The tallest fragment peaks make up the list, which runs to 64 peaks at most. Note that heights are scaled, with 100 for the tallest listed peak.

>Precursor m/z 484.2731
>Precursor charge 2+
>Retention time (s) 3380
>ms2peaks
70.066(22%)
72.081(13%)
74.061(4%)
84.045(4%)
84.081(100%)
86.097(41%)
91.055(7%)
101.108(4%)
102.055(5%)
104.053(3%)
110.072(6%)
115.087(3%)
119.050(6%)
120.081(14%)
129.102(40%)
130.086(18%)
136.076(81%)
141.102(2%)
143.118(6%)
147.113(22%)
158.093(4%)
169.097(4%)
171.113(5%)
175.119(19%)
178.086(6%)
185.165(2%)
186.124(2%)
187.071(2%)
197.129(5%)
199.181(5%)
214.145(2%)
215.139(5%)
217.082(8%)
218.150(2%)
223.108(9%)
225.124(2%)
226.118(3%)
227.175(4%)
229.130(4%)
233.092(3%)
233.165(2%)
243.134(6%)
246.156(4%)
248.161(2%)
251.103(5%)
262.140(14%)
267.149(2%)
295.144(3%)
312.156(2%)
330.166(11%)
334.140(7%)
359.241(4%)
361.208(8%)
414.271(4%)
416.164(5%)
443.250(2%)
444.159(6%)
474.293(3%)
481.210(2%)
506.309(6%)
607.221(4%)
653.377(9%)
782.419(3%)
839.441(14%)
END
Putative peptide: KGEFFIAR
ID confidence: 99%
Modifications: none
Bonds covered: 7 of 7
Protein match: UPF0637 protein SAV1106 (SAV1106, Q931T8)
Order not fixed by the main ion series: none
Labelled peaks: Imm-E-H2O at 84.045, Imm-K-NH3 at 84.081, Imm-L/I at 86.097, a1 at 101.108, Imm-E at 102.055, Imm-F at 120.081, y1-NH3 at 158.093, b2-NH3 at 169.097, y1 at 175.119, b2 at 186.124, b4-NH3(2+) at 223.108, y2-NH3 at 229.130, y2 at 246.156, internal GEF at 334.140, y3 at 359.241, internal GEFF at 481.210, y4 at 506.309, y5 at 653.377, y6 at 782.419, y7 at 839.441

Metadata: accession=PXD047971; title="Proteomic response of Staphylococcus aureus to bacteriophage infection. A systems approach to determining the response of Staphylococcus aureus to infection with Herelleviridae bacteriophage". Species: Staphylococcus aureus. Proteolytic enzyme: trypsin. Mass spectrometer used: Q Exactive HF.